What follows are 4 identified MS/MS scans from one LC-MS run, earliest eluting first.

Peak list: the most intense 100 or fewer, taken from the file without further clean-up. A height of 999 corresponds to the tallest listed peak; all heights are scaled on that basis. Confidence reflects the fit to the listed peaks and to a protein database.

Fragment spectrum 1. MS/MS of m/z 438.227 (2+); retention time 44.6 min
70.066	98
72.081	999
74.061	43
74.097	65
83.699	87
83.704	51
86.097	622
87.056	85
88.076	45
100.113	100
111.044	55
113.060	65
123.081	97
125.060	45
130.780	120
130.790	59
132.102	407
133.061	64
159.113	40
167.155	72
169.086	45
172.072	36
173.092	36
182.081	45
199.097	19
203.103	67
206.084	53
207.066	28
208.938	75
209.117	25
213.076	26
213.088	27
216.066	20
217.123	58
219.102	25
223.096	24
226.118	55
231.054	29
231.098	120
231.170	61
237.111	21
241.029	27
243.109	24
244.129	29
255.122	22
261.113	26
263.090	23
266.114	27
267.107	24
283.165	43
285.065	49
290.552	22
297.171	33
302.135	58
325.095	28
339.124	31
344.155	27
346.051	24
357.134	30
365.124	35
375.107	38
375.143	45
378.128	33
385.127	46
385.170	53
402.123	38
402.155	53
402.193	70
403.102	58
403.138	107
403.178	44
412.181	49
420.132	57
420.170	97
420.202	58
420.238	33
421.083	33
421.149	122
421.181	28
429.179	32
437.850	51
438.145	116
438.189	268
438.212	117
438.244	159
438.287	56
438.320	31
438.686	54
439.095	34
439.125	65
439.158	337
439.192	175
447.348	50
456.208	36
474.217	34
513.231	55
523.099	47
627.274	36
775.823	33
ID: TEATAGNVL
Estimated confidence: high, 99%
Labelled peaks:
y1	132.102
y2	231.170
b2	231.098
b3	302.135
b4	403.178
b5	474.217
b2-H2O	213.088
b4-H2O	385.170
b5-H2O	456.208
b6-H2O	513.231
b7-H2O	627.274
a1	74.061
a2	203.103
internal GN	172.072
internal AT	173.092
internal ATA-H2O	226.118
internal AGN	243.109
internal ATA	244.129
internal TAGN	344.155
imm. V	72.081
imm. L/I	86.097
imm. N	87.056

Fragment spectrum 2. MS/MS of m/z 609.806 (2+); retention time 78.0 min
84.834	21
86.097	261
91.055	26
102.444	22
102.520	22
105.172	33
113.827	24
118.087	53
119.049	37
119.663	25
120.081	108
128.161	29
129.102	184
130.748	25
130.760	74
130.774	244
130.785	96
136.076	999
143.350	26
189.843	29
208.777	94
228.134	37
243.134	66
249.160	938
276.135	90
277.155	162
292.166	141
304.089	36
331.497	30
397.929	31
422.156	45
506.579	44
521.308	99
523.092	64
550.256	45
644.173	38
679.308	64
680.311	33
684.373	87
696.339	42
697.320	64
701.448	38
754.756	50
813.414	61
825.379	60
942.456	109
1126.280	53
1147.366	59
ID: YLEEYKFQV
Estimated confidence: high, 99%
Labelled peaks:
y1	118.087
y4	521.308
y5	684.373
y6	813.414
y7	942.456
b2	277.155
y2-H2O	228.134
a2	249.160
internal LE	243.134
internal FQ	276.135
internal YK	292.166
internal EEY	422.156
imm. L/I	86.097
imm. F	120.081
imm. Y	136.076

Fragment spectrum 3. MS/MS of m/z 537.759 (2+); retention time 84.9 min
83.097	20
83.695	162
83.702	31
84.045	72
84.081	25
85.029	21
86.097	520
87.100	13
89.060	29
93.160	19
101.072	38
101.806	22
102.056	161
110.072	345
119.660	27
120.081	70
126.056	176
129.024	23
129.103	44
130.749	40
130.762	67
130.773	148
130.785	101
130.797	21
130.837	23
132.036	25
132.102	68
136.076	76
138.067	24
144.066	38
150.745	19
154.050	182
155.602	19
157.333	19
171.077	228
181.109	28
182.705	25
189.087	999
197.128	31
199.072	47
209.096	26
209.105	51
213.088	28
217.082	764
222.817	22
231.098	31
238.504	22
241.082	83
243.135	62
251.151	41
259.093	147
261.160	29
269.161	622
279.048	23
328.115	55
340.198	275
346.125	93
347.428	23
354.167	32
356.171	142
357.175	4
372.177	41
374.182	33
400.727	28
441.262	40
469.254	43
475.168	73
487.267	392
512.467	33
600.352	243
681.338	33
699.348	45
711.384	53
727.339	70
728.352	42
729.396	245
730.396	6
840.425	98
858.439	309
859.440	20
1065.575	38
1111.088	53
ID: SEEEIFAHL
Estimated confidence: high, 99%
Labelled peaks:
y1	132.102
y2	269.161
y3	340.198
y4	487.267
y5	600.352
y6	729.396
y7	858.439
b2	217.082
b3	346.125
b4	475.168
y2-H2O	251.151
y4-H2O	469.254
y6-H2O	711.384
y7-H2O	840.425
b2-H2O	199.072
b3-H2O	328.115
a2	189.087
internal AH-CO	181.109
internal AH	209.105
internal EE-CO	231.098
internal EE-H2O	241.082
internal EI	243.135
internal EE	259.093
internal IF	261.160
internal EEI-H2O	354.167
internal FAH	356.171
internal EEI	372.177
imm. E-H2O	84.045
imm. L/I	86.097
imm. E	102.056
imm. H	110.072
imm. F	120.081
imm. L/I iso1	87.100
internal FAH iso1	357.175
y6 iso1	730.396
y7 iso1	859.440

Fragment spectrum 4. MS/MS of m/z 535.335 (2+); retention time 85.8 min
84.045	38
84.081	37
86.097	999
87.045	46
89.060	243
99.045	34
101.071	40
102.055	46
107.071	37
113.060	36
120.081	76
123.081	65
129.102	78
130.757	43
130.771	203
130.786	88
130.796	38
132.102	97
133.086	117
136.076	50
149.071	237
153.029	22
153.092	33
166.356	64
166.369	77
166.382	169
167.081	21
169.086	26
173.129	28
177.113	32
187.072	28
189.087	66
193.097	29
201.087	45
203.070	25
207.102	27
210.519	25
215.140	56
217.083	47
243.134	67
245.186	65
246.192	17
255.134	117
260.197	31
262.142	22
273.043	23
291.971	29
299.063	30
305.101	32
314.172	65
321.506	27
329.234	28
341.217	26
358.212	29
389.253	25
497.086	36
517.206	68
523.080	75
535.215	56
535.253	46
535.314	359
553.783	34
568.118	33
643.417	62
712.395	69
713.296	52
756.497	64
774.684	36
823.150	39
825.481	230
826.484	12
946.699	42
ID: IEALRELLL
Estimated confidence: high, 99%
Labelled peaks:
y1	132.102
y2	245.186
y5	643.417
y6	756.497
b2	243.134
b3	314.172
b6	712.395
b7	825.481
a2	215.140
imm. E-H2O	84.045
imm. L/I	86.097
imm. E	102.055
y2 iso1	246.192
b7 iso1	826.484

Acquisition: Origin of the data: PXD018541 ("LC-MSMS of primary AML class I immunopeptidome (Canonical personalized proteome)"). The sample comes from Homo sapiens. The sample: material: leukemic blasts; clinical group: acute myeloid leukemia; extract: MHC class I peptides. Protease treatment was omitted before the peptides were measured. Source instrument: Q Exactive HF.